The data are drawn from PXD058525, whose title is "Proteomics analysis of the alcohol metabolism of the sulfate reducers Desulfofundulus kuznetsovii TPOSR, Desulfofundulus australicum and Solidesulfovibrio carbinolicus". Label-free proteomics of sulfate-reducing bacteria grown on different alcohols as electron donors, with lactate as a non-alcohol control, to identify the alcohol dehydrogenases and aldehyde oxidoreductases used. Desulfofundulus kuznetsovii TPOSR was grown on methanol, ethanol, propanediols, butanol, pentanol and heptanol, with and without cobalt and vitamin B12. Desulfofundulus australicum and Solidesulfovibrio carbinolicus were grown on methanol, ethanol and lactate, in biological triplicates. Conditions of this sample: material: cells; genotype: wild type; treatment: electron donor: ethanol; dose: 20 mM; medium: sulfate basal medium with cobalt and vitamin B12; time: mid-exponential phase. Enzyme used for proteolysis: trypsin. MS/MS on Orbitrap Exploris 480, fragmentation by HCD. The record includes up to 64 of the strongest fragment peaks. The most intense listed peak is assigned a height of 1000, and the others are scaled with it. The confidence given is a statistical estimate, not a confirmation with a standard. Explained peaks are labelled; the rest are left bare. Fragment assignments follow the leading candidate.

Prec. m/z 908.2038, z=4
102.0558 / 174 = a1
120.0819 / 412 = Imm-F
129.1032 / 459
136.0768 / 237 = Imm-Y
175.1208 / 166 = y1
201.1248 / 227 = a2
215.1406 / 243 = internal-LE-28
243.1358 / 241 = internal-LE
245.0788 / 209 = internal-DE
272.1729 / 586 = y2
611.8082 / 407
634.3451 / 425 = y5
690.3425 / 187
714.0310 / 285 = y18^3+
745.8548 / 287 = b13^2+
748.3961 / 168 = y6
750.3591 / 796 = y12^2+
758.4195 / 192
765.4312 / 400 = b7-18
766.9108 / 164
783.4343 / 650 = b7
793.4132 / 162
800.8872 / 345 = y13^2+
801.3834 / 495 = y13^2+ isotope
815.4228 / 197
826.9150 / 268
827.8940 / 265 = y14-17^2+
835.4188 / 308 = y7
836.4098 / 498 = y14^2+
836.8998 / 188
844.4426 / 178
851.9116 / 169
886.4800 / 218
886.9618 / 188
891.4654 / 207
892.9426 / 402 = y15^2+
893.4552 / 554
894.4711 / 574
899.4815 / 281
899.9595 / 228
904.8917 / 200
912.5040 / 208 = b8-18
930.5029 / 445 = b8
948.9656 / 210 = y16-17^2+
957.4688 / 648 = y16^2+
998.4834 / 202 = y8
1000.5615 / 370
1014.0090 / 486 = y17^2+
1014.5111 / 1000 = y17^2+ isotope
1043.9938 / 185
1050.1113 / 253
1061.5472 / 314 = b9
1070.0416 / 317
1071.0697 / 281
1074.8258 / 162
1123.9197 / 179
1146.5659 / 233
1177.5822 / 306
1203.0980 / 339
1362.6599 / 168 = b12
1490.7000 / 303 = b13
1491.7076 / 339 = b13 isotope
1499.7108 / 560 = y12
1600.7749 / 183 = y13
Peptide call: EVADRIVFMDEGQILEIATPEQFYSNPQHPR (99%)
Modified residues: none
Molecular formula: C161H245N43O51S
Calculated mass: 3628.7620 Da
Error: +6.6 ppm
Intensity explained: 63%
Cleavages seen: 17 of 30
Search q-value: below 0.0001
Source protein: Glutamine ABC transporter ATP-binding protein (glnQ, A0A4P6HZS7)
Residues: 207-237
Observed mass: 3628.786 Da